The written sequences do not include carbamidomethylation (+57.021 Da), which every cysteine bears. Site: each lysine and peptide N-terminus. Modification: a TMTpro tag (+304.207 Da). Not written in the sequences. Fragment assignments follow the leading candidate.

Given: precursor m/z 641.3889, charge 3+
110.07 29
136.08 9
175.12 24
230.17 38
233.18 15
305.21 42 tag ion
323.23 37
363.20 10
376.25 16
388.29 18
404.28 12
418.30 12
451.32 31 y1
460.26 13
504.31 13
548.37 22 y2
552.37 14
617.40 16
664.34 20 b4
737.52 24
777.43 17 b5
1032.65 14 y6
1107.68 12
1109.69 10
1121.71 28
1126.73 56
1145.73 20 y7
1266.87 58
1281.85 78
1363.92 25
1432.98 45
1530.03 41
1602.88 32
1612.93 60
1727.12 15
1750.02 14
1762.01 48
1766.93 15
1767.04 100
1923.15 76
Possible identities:
- GCAAIITLNRPK (0.90)
Formula: C72[13C]14H150N20[15N]4O22S
Precursor error: +1.1 ppm
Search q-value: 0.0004
Source protein: 3-hydroxyisobutyryl-CoA hydrolase (HIBCH, A0A9F2N7M6)
Taxon: Python bivittatus
Observed mass: 1921.145 Da
Stretches of unproven order: G1-A4, T7-R10

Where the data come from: The sample was prepared from Python bivittatus. Experimental condition: material: heart ventricle tissue; mixed: pooled feeding timepoints (TMT multiplex). Digestion was done with trypsin. MS/MS acquired on Q Exactive HF-X. Peaks come from MaxQuant's processed lists, in which most multiply charged fragments are given as 1+.